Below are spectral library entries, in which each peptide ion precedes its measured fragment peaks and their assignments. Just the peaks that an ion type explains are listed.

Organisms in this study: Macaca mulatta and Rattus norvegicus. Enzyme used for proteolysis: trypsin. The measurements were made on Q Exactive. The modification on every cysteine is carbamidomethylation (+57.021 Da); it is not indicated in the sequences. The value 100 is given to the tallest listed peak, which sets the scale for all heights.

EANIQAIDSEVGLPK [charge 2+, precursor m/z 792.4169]
<pre>
129.102[100] = y1-18
147.112[49] = y1
226.153[14] = y2-18
244.165[67] = y2
297.117[50] = b3-18
315.130[26] = b3
410.200[15] = b4-18
414.270[14] = y4
513.340[18] = y5
1028.567[26] = y10
1139.592[25] = y11-17
1156.614[20] = y11
</pre>
Estimated confidence: confident

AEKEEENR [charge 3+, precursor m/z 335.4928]
<pre>
84.045[29] = immonium E-18
84.081[100] = immonium K-17
102.055[43] = immonium E
173.092[71] = a2
175.118[19] = y1
183.076[37] = b2-18
201.086[19] = b2
272.134[10] = y2-17
289.162[44] = y2
394.181[8] = y6-17^2
402.695[8] = y6^2
418.205[31] = y3
458.211[18] = y7-18^2
547.244[33] = y4
658.276[27] = y5-18
676.287[69] = y5
</pre>
Estimated confidence: confident

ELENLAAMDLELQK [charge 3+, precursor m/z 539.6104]
<pre>
129.102[100] = y1-18
130.086[14] = y1-17
138.090[8] = y2^2
147.112[33] = y1
215.139[13] = a2
243.133[10] = b2
257.161[12] = y2-18
258.143[19] = y2-17
275.172[13] = y2
357.174[9] = LEN internal
358.161[18] = DLE internal
388.253[14] = y3
471.242[10] = DLEL internal
517.297[12] = y4
581.292[42] = b5-18
582.283[10] = b5-17
630.379[34] = y5
652.331[10] = b6-18
745.409[57] = y6
876.442[18] = y7
947.479[13] = y8
</pre>
Estimated confidence: confident

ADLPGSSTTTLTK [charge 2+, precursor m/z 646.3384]
<pre>
129.102[48] = y1-18
130.086[7] = y1-17
147.112[25] = y1
155.081[24] = PG internal
159.076[6] = a2
187.070[18] = b2
248.160[9] = y2
300.153[9] = b3
376.217[20] = y7^2
487.761[9] = y10-18^2
496.764[81] = y10^2
664.378[9] = y6
751.419[16] = y7
838.441[24] = y8
895.467[62] = y9
992.521[100] = y10
</pre>
Estimated confidence: confident